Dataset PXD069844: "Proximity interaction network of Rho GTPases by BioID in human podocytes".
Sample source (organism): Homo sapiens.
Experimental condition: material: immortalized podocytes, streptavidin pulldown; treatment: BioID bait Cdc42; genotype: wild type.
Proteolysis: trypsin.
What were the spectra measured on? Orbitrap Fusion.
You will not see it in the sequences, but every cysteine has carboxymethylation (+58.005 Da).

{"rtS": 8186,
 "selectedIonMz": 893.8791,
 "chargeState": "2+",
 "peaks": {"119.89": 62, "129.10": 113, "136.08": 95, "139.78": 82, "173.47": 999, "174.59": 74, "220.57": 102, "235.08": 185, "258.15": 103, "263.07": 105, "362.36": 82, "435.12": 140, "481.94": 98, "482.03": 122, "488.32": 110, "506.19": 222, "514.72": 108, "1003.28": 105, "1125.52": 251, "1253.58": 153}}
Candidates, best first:
* TCDGVQCAFEELVEK | 0.90
Modifications: only the fixed ones
Molecular formula: C74H115N17O30S2
Matched intensity: 35%
Bond coverage: 5 of 14
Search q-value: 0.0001
Protein: Ras-related protein Rab-18 (RAB18, Q9NP72)
Taxon: Homo sapiens
Precursor neutral mass: 1785.744 Da
Order not shown by the fragments: T1-C2, D3-G4, C7-E11, L12-K15
Annotation: 129.10 (y1-H2O), 235.08 (a2), 258.15 (y2-H2O), 263.07 (b2), 435.12 (b4), 488.32 (y4), 1125.52 (y9), 1253.58 (y10)